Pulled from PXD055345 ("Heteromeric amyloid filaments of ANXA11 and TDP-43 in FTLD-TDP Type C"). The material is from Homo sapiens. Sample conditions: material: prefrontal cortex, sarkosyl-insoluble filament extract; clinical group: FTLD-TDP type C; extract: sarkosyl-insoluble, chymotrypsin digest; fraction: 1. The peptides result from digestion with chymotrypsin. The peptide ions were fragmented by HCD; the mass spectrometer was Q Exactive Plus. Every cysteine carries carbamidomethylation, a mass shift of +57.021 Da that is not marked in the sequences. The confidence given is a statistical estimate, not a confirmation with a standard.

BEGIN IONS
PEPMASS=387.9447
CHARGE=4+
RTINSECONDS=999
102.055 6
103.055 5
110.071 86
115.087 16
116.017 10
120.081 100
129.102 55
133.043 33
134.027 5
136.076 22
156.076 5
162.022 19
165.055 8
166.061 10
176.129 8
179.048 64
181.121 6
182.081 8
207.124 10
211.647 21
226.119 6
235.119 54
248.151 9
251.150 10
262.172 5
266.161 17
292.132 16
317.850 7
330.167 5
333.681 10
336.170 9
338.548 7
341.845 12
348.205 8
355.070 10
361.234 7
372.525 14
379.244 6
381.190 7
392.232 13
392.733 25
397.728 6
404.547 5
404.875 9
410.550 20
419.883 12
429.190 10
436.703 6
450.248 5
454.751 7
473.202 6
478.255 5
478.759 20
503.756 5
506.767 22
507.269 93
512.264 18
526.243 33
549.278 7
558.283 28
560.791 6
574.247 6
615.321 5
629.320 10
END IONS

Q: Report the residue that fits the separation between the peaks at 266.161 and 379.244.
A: The peaks are 113.083 apart, matching leucine or isoleucine (L/I) with residue mass 113.084.

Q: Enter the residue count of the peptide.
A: 13 residues.

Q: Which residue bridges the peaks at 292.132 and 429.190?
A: For a gap of 137.058, the match is histidine (H), with residue mass 137.059.

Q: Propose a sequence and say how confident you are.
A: HKLATDKNDPHLC, confident

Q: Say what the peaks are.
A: y1 at 179.048 | y2 at 292.132 | y3 at 429.190 | y4 at 526.243 | b2 at 266.161 | b3 at 379.244 | b6++ at 333.681 | b7++ at 397.728 | b8++ at 454.751 | b9++ at 512.264 | b9+++ at 341.845 | b10++ at 560.791 | b11++ at 629.320 | b11+++ at 419.883 | b2-H2O at 248.151 | b3-H2O at 361.234 | b3-H2O++ at 181.121 | int(PHL) at 348.205 | int(DKND) at 473.202 | imm. H at 110.071 | imm. C(cam) at 133.043

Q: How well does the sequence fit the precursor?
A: The calculated m/z equals 387.9451; accordingly, the error equals -1.1 ppm.

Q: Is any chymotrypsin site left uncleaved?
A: Count: 2. Location: after L3 and L12.

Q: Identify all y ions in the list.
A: y1, y2, y3 and y4.

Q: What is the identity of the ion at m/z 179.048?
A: At m/z 179.048: y1, corresponding to the last residue (C), charge 1+.